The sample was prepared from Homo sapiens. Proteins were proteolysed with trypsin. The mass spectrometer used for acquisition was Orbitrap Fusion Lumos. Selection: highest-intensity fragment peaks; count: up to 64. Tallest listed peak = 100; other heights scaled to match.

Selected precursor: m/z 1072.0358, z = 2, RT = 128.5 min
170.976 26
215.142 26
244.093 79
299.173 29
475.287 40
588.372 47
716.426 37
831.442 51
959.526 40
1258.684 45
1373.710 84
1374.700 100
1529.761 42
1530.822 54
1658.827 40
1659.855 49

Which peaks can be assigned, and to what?
244.09 b3; 299.17 internal-GLQ; 475.29 y4; 588.37 y5; 716.43 y6; 831.44 y7; 959.53 y8; 1258.68 y10; 1373.71 y11; 1658.83 y14

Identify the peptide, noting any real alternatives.
1) GEGLQEGVDWLQDQIQTVK (prob. 0.99)

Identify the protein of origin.
ADP-ribosylation factor-like protein 6 (ARL6, Q9H0F7), residues 167 to 185.